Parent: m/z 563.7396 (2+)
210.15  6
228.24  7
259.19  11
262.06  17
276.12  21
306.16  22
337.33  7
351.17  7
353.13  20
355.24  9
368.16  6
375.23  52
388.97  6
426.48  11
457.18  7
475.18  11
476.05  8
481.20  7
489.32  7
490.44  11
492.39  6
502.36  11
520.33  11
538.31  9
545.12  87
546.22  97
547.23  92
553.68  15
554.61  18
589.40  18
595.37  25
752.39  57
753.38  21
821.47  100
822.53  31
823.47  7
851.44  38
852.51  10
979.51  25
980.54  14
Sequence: SAM[Oxidation]PEGYVQE
Conf.: firm
Chemical formula: C47H71N11O19S
Cleavages seen: 6 of 9
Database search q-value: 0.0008
Precursor neutral mass: 1125.465 Da
Identified fragments: 259.19 -> y2-NH3; 276.12 -> y2; 306.16 -> b3; 375.23 -> y3; 520.33 -> y4-H2O; 538.31 -> y4; 589.40 -> b6; 595.37 -> y5; 752.39 -> b7; 753.38 -> b7 M+1; 821.47 -> y7; 822.53 -> y7 M+1; 851.44 -> b8; 852.51 -> b8 M+1; 979.51 -> b9; 980.54 -> b9 M+1

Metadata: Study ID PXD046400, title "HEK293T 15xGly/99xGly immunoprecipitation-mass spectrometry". Species sampled: Homo sapiens. Sample conditions: strain: HEK293T; material: cells; extract: anti-HA immunoprecipitate. Digested with trypsin. The peptide ions were fragmented by CID; the mass spectrometer was LTQ Orbitrap Elite. Fragment m/z values are accurate only to about 0.5.